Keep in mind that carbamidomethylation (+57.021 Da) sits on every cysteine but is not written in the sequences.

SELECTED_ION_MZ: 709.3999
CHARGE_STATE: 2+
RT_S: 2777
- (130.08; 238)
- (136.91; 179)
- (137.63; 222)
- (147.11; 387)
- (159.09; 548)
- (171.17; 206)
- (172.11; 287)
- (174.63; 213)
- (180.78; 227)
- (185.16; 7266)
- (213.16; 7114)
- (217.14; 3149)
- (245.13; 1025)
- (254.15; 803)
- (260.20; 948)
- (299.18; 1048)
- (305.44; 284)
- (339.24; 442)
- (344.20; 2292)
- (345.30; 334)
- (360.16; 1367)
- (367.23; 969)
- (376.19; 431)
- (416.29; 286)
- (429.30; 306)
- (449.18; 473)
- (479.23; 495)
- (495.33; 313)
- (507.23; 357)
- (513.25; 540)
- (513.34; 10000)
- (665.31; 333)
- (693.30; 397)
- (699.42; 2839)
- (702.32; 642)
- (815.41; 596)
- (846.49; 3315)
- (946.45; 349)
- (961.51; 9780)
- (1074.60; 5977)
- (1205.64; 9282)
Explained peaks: y1-NH3 (130.08) | y1 (147.11) | W immonium (159.09) | a2 (185.16) | b2 (213.16) | int IM-CO (217.14) | int IM (245.13) | int PGV (254.15) | y2 (260.20) | b3 (344.20) | int MID (360.16) | int PGVI (367.23) | int IDF (376.19) | y4 (416.29) | int DFW (449.18) | int MIDF (507.23) | y5 (513.34) | y6 (699.42) | y7 (846.49) | y8 (961.51) | y9 (1074.60) | y10 (1205.64)
Best match: VIMIDFWPGVIK (firm, 99%)
PTMs: none
Monoisotopic mass: 1416.7839 Da
Mass error: +0.9 ppm
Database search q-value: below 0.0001
Species: Ferrimicrobium acidiphilum
Stretches of unproven order: V1-I2, G9-V10

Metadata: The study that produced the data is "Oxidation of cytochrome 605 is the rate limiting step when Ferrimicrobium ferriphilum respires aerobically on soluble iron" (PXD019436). Taxonomy: Ferrimicrobium acidiphilum DSM 19497. The sample: strain: DSM 19497; material: cells. Proteolysis: trypsin. Spectra were recorded on Orbitrap Fusion using HCD fragmentation.